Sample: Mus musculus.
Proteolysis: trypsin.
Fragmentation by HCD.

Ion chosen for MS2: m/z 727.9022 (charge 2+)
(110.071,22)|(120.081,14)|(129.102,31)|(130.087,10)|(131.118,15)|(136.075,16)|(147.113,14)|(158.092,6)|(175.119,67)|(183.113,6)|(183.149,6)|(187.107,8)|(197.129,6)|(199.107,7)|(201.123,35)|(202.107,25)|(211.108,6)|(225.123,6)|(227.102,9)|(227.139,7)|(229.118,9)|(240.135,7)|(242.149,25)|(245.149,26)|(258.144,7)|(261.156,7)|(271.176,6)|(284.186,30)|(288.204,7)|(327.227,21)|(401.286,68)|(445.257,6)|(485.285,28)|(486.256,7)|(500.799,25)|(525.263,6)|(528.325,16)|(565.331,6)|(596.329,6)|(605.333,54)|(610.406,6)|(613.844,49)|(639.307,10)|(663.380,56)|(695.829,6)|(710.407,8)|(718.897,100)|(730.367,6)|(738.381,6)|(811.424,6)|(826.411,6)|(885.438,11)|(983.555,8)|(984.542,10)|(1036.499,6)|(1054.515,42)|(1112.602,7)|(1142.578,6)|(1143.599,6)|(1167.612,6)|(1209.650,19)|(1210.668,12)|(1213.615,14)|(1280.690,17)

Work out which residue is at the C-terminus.
R, that is, arginine.

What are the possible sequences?
EVPESLRQDLLR (confidence 99%)

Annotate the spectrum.
mz,ion
175.12,y1+ +R
288.20,y2+ +L
401.29,y3+ +L
500.80,y8++
613.84,y10++ +PE
663.38,y11++ +V
229.12,b2+ +EV
811.42,b7+
1054.52,b9+ +QD
1167.61,b10+ +L
1280.69,b11+ +L
158.09,y1-NH3+
271.18,y2-NH3+
983.56,y8-NH3+
1112.60,y9-NH3+
1209.65,y10-NH3+
605.33,y10-NH3++
211.11,b2-H2O+
1036.50,b9-H2O+
201.12,a2+
718.90,precursor-H2O++
197.13,VP internal
199.11,PE-CO internal
227.10,PE internal
485.29,SLRQ internal
Apparently also in the isolation window: LQAGTVFVNTYNK [z=2] - y1+ 147.11, b2+ 242.15, y2+ 261.16, y4+ 525.26, y5+ 639.31, y6+ 738.38, y10+ 1142.58, y11+ 1213.62